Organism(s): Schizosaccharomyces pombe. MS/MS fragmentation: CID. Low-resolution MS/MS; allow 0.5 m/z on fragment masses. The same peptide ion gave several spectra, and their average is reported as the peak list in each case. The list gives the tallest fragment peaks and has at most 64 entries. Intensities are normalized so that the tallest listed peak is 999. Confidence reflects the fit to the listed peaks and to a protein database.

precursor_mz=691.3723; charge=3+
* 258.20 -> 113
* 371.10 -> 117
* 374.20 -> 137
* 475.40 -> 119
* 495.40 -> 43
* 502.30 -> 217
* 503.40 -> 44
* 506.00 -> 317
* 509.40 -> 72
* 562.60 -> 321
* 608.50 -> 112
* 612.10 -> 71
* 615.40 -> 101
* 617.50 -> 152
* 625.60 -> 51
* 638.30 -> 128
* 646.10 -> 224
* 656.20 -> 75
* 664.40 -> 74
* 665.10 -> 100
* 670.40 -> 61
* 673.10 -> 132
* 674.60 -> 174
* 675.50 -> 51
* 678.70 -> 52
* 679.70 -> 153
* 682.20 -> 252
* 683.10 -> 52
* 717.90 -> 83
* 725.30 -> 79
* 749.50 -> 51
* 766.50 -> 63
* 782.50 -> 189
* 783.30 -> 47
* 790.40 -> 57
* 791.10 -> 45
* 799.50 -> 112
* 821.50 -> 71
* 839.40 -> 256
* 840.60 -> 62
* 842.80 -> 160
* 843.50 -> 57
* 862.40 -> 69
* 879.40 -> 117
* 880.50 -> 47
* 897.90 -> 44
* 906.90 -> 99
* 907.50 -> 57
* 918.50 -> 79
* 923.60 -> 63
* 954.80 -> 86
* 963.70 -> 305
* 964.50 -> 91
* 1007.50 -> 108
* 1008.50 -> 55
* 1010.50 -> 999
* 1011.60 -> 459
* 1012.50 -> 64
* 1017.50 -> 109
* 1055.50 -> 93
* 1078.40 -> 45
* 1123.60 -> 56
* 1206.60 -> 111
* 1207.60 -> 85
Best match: LIEAHIQIVSEGGSYSQLK, very strong
Modified residues: none | Elemental formula: C92H150N24O30 | Source protein: IMP-specific 5'-nucleotidase 1 (isn1, O14349) | Residues the ladder does not order: E3-I8, S10-E11
Assigned peaks: 475.40 y_4 | 509.40 b_9 2+ | 608.50 b_11-H2O 2+ | 617.50 b_11 2+ | 638.30 y_5 | 646.10 b_12 2+ | 674.60 b_13 2+ | 717.90 b_14 2+ | 725.30 y_6 | 782.50 y_7 | 790.40 b_15-H2O 2+ | 799.50 b_15 2+ | 821.50 y_8-H2O | 839.40 y_8 | 840.60 y_8 M+1 | 842.80 b_16 2+ | 906.90 b_17 2+ | 918.50 b_8 | 923.60 y_17 2+ | 963.70 b_18 2+ | 1017.50 b_9 | 1055.50 y_10